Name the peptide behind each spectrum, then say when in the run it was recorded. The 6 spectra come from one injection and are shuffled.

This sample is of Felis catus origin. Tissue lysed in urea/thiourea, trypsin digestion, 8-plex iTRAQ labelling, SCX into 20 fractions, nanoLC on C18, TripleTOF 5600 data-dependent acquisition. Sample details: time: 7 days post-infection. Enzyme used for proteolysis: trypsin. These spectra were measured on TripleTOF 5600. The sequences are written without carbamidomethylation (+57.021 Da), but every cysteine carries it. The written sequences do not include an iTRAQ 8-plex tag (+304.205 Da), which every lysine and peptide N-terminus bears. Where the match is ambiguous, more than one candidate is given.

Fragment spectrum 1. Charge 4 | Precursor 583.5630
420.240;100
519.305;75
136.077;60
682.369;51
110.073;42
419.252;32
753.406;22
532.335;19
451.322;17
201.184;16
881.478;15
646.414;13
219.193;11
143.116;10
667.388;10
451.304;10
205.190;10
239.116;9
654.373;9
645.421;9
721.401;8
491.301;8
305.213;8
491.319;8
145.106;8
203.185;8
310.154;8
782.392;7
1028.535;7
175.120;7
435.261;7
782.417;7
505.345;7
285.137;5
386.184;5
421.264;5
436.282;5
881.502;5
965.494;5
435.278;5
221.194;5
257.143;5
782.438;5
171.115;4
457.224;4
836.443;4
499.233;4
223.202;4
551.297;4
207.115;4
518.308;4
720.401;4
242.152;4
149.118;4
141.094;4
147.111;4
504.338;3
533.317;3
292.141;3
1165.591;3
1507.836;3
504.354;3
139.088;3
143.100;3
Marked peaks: 451.322 -> y1+ +K, 667.388 -> y3+ +SE, 782.417 -> y4+ +D, 420.240 -> b1+ +D, 519.305 -> b2+ +V, 682.369 -> b3+ +Y, 753.406 -> b4+ +A, 881.478 -> b6+ +AG, 491.319 -> a2+, 654.373 -> a3+, 386.184 -> internal-THF, 110.073 -> imm(H), 136.077 -> imm(Y), 305.213 -> cleaved tag
Interpretation: DVYAAGIATHFVDSEK (prob. 0.99)
tR = 31.7 min

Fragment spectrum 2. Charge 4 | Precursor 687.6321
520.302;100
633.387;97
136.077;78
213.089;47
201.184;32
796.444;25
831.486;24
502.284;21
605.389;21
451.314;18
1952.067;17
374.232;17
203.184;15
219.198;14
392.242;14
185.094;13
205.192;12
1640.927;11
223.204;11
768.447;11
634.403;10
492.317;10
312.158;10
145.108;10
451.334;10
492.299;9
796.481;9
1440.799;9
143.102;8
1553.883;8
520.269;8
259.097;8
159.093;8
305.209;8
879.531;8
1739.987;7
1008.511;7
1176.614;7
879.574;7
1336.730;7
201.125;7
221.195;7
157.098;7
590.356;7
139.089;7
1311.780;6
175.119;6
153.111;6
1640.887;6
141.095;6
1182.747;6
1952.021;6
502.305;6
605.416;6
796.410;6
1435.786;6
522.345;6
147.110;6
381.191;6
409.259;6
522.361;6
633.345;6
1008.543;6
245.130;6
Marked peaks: 451.314 -> y1+ +K, 522.361 -> y2+ +A, 879.574 -> y5+ +PFL, 1182.747 -> y7+ +FR, 1311.780 -> y8+ +E, 1440.799 -> y9+ +E, 1553.883 -> y10+ +L, 1640.927 -> y11+ +S, 1739.987 -> y12+ +V, 1952.067 -> y14+ +PD, 392.242 -> b1+ +S, 520.302 -> b2+ +Q, 633.387 -> b3+ +L, 796.444 -> b4+ +Y, 1008.543 -> b6+ +PD, 768.447 -> y10-H2O++, 502.284 -> b2-H2O+, 1176.614 -> b8-H2O+, 492.317 -> a2+, 605.389 -> a3+, 213.089 -> internal-PD, 136.077 -> imm(Y), 305.209 -> cleaved tag
Interpretation: SQLYPDVSLEEFRPFLAK (prob. 0.99)
tR = 39.1 min

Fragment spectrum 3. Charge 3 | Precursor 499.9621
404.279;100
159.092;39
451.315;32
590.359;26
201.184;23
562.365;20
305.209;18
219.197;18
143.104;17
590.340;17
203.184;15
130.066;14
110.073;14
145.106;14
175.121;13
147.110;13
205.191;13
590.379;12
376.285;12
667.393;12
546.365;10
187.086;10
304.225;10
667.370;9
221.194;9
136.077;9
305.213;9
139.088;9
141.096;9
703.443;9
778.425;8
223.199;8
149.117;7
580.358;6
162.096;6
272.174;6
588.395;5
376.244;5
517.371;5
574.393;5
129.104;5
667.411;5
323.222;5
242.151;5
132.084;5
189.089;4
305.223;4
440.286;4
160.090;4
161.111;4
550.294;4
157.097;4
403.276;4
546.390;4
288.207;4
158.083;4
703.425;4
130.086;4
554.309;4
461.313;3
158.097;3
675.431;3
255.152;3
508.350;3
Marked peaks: 451.315 -> y1+ +K, 580.358 -> y2+ +E, 667.393 -> y3+ +S, 404.279 -> b1+ +V, 590.359 -> b2+ +W, 703.443 -> b3+ +L, 778.425 -> y4-NH3+, 376.285 -> a1+, 562.365 -> a2+, 159.092 -> imm(W), 305.213 -> cleaved tag
Interpretation: VWLQSEK (prob. 0.99)
tR = 24.7 min

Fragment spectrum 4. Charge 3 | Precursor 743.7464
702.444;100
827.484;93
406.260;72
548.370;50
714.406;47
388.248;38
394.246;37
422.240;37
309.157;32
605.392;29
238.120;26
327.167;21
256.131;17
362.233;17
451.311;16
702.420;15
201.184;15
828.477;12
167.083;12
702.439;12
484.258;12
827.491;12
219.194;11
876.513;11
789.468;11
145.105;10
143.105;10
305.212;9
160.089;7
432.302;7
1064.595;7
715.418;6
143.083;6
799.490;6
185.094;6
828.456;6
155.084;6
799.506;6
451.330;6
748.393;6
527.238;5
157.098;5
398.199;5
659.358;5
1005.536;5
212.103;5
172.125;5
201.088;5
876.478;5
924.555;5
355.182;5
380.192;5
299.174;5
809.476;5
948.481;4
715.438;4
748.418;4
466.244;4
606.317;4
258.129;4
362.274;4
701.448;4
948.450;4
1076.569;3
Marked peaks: 451.311 -> y1+ +K, 548.370 -> y2+ +P, 605.392 -> y3+ +G, 702.444 -> y4+ +P, 789.468 -> y5+ +S, 876.513 -> y6+ +S, 1005.536 -> y7+ +E, 1076.569 -> y8+ +A, 406.260 -> b1+ +T, 714.406 -> b4+ +PPN, 827.491 -> b5+ +I, 924.555 -> b6+ +P, 809.476 -> b5-H2O+, 1064.595 -> b8-H2O+, 238.120 -> internal-PSA-H2O, 256.131 -> internal-PSA, 309.157 -> internal-PPN, 327.167 -> internal-PSAA, 422.240 -> internal-PPNI, 305.212 -> cleaved tag
Interpretation: TPPNIPSAAAESSPGPK (prob. 0.99)
tR = 22.0 min

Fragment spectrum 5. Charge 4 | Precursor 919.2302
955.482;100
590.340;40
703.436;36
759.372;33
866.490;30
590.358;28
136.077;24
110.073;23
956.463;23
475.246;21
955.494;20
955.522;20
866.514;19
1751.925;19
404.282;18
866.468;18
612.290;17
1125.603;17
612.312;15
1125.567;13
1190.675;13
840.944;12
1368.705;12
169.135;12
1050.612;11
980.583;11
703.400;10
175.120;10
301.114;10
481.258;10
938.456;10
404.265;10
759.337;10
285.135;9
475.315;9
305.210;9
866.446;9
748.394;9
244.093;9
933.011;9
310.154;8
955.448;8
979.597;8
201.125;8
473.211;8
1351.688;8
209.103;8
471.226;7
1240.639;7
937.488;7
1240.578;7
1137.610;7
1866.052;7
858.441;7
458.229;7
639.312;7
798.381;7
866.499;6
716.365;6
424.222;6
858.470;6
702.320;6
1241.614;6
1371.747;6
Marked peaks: 175.120 -> y1+ +R, 475.246 -> y3+ +WN, 612.290 -> y4+ +H, 759.372 -> y5+ +F, 858.441 -> y6+ +V, 955.494 -> y7+ +P, 1125.603 -> y9+ +GL, 1240.639 -> y10+ +D, 1368.705 -> y11+ +Q, 404.282 -> b1+ +V, 475.315 -> b2+ +A, 590.340 -> b3+ +D, 703.436 -> b4+ +I, 866.490 -> b5+ +Y, 1050.612 -> b7+ +LA, 1371.747 -> b10+ +SAY, 840.944 -> b13++ +TAH, 1751.925 -> b14+ +A, 933.011 -> b15++ +I, 938.456 -> y7-NH3+, 612.312 -> y10-NH3++, 1190.675 -> b9-H2O+, 1351.688 -> b24-NH3++, 201.125 -> internal-IS, 209.103 -> internal-AH, 244.093 -> internal-QD, 285.135 -> internal-FH, 301.114 -> internal-QDG, 310.154 -> internal-TAH, 481.258 -> internal-PVFH, 110.073 -> imm(H), 136.077 -> imm(Y)
Interpretation: VADIYLASAYTAHAISGPTVQDGLPVFHWNR (prob. 0.99)
tR = 42.8 min

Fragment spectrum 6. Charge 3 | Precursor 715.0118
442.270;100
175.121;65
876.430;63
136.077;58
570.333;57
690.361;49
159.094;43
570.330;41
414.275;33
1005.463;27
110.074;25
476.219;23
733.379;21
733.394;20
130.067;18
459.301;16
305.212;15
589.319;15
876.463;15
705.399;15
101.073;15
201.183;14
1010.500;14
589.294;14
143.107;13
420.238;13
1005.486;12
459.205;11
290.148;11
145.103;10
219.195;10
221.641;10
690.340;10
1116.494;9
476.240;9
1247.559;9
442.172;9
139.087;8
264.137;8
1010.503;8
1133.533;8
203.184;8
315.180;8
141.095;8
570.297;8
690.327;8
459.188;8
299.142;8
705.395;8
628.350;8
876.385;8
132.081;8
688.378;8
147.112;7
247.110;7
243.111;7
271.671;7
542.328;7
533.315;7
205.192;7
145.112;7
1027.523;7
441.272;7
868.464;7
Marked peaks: 175.121 -> y1+ +R, 290.148 -> y2+ +D, 476.219 -> y3+ +W, 589.319 -> y4+ +L, 690.361 -> y5+ +T, 876.430 -> y6+ +W, 1005.486 -> y7+ +E, 1133.533 -> y8+ +Q, 1247.559 -> y9+ +N, 442.270 -> b1+ +H, 221.641 -> b1++, 570.330 -> b2+ +Q, 733.394 -> b3+ +Y, 1010.500 -> b5+ +YN, 459.205 -> y3-NH3+, 1116.494 -> y8-NH3+, 414.275 -> a1+, 542.328 -> a2+, 705.399 -> a3+, 243.111 -> internal-NQ, 101.073 -> imm(Q), 110.074 -> imm(H), 136.077 -> imm(Y), 159.094 -> imm(W), 305.212 -> cleaved tag
Interpretation: HQYYNQEWTLWDR (prob. 0.99)
tR = 31.1 min